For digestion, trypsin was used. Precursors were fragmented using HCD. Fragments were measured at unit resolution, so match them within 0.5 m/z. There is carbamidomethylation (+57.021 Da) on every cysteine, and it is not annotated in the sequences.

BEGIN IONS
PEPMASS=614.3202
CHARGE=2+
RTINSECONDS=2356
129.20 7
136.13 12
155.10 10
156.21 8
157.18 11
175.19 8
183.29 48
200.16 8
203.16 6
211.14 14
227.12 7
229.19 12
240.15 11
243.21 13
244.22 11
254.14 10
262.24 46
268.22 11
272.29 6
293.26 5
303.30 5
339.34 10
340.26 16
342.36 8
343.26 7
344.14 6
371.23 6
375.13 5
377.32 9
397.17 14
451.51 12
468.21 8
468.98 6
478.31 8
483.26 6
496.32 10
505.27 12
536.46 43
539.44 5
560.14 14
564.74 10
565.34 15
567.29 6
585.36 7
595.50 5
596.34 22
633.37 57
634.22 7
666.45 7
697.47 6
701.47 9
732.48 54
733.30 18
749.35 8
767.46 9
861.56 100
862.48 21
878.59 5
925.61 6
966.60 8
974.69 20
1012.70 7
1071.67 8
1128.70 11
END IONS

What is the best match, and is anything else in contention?
VGPIEVQQDSR (almost certain)

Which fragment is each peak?
129.20 a2 | 157.18 b2 | 175.19 y1 | 254.14 b3 | 262.24 y2 | 339.34 a4 | 377.32 y3 | 478.31 b5-H2O | 496.32 b5 | 505.27 y4 | 536.46 y9++ | 595.50 b6 | 633.37 y5 | 634.22 y5 iso1 | 732.48 y6 | 733.30 y6 iso1 | 861.56 y7 | 862.48 y7 iso1 | 966.60 b9 | 974.69 y8 | 1071.67 y9 | 1128.70 y10

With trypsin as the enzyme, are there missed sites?
There are none.

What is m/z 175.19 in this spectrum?
m/z 175.19 represents y1, namely the last residue (R), charge 1+.

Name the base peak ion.
The signal at m/z 861.56 is annotated y7: the last 7 residues (EVQQDSR), charge 1+.

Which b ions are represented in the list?
b2, b3, b5, b6 and b9.